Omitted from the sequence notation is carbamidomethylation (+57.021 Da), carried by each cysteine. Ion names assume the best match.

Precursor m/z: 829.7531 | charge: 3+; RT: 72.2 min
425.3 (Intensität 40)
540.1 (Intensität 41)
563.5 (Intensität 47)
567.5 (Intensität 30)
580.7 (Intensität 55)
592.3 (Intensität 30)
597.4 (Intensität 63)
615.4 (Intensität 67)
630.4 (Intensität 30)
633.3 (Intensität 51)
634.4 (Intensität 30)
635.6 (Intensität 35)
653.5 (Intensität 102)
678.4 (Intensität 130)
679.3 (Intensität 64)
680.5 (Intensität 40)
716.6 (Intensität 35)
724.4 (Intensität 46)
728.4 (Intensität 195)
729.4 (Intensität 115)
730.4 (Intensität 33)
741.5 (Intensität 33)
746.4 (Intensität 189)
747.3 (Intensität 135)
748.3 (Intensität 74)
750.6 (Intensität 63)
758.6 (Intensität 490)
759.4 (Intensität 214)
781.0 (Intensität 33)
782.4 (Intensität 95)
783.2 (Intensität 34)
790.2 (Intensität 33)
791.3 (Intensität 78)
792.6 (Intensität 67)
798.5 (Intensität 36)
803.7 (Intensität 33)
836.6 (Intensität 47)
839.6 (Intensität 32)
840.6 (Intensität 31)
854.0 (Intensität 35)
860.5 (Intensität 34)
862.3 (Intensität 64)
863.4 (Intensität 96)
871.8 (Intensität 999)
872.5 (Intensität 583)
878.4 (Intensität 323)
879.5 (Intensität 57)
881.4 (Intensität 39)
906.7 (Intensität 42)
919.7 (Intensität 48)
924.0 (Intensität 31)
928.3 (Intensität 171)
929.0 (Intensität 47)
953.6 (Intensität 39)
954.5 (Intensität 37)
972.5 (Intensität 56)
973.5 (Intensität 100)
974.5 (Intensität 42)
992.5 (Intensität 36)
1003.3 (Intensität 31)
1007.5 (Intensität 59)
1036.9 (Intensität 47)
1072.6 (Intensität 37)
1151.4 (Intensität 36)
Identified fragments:
- 678.4: y5
- 791.3: y6 +L
- 1151.4: y10
- 758.6: y14²⁺
- 871.8: y16²⁺ +PE
- 928.3: y17²⁺ +L
- 633.3: b6
- 746.4: b7 +L
- 972.5: b9 +PE
- 728.4: b7-H2O
- 679.3: y5+i
- 729.4: b7-H2O+i
Ranking:
- TIMDTALPEPPGISSDALDFIQR 0.90
Modifications: none; Molecular formula: C109H175N27O37S; Matched intensity: 42%; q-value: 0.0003; Source protein: Protein kinase (TCDM_00502, V5DTI3); Residues: 288-310; Protein's organism: Trypanosoma cruzi

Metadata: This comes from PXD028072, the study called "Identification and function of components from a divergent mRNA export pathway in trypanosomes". Sample: Trypanosoma cruzi Dm28c. Recorded for this sample: strain: Dm28c; genotype: wild type. The protease used was trypsin. The instrument was LTQ Orbitrap XL ETD. MS2 resolution: low (0.5 m/z tolerance).